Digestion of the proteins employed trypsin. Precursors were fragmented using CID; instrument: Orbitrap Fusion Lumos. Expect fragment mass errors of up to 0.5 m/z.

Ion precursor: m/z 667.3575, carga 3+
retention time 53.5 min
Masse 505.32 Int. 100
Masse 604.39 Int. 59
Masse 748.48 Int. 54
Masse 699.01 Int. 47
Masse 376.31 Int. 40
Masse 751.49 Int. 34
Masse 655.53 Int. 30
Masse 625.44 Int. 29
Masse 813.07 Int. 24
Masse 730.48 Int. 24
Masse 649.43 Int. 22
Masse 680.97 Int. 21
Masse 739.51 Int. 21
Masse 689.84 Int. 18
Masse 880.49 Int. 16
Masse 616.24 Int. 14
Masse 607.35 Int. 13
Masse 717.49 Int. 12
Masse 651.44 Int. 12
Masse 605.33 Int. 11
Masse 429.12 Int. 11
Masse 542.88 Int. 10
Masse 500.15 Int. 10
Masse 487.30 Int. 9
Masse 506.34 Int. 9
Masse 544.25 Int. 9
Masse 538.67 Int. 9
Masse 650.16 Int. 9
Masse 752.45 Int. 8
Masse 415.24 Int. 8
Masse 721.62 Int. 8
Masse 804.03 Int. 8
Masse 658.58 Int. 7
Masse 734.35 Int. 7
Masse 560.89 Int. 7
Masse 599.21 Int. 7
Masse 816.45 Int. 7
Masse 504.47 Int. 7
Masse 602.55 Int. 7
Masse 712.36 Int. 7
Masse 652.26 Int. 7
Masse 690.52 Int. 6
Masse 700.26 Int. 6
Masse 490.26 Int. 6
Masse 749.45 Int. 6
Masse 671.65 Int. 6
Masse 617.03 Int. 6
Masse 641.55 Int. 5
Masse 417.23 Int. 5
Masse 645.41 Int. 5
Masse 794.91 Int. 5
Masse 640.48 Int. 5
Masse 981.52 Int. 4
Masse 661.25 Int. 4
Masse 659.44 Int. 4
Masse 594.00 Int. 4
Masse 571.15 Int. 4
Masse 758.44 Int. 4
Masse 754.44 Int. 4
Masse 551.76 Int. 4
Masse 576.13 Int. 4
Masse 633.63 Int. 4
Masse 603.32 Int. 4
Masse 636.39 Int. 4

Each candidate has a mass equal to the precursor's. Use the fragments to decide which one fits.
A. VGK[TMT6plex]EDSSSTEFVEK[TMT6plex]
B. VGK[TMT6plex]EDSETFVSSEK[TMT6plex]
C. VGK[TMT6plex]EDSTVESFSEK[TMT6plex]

Option: A; peptide: VGK[TMT6plex]EDSSSTEFVEK[TMT6plex]. The b and y ions that match come to 12 for A, 8 for B and 6 for C.

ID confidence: very strong, 99%
Annotated peaks: 376.31 y1+, 505.32 y2+, 604.39 y3+, 751.49 y4+, 880.49 y5+, 981.52 y6+, 758.44 b5+, 560.89 b9++, 699.01 b11++, 748.48 b12++, 813.07 b13++, 487.30 y2-H2O+, 689.84 b11-H2O++, 739.51 b12-H2O++, 625.44 b10++ or b4-H2O+, 506.34 y2+ isotope, 605.33 y3+ isotope, 752.45 y4+ isotope